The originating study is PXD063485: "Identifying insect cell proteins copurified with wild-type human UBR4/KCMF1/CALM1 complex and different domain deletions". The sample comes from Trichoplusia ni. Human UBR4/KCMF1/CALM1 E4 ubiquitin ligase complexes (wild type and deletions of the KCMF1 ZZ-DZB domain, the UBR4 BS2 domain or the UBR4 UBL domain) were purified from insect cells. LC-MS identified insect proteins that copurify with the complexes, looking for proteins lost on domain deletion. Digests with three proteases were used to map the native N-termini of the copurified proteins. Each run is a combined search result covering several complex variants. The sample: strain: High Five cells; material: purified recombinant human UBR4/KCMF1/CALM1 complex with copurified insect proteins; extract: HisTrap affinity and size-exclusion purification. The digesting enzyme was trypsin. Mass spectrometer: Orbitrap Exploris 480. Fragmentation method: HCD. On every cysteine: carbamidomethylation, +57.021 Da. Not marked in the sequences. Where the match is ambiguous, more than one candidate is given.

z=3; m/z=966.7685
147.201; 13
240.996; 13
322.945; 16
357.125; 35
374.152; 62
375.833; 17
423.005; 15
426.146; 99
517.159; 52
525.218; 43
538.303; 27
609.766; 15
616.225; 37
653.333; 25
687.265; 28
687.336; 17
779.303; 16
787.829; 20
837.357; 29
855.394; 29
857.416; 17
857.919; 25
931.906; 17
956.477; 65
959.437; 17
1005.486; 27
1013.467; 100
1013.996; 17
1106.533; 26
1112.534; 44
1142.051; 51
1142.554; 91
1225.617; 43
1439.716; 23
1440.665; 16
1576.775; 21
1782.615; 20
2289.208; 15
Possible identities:
1. CVN[-17.0265]CVAWNPTHHDVLVSASDDYSLR (prob. 70%)
2. something unlisted (prob. 30%)
Peaks accounted for:
- y(4), 538.303
- y(5) +D, 653.333
- y(7) +SD, 855.394
- y(9) +SA, 1013.467
- y(10) +V, 1112.534
- y(11) +L, 1225.617
- y(13) +DV, 1439.716
- y(14) +H, 1576.775
- y(15)²⁺ +H, 857.416
- y(17)²⁺ +PT, 956.477
- y(19)²⁺ +WN, 1106.533
- y(20)²⁺ +A, 1142.051
- b(3) +CVN[-17.0265], 357.125
- b(4) +C, 517.159
- b(5) +V, 616.225
- b(6) +A, 687.265
- b(13)²⁺, 787.829
- b(14)²⁺ +V, 837.357
- b(13)-NH3²⁺, 779.303
- y(15)²⁺ iso1, 857.919
- y(20)²⁺ iso1, 1142.554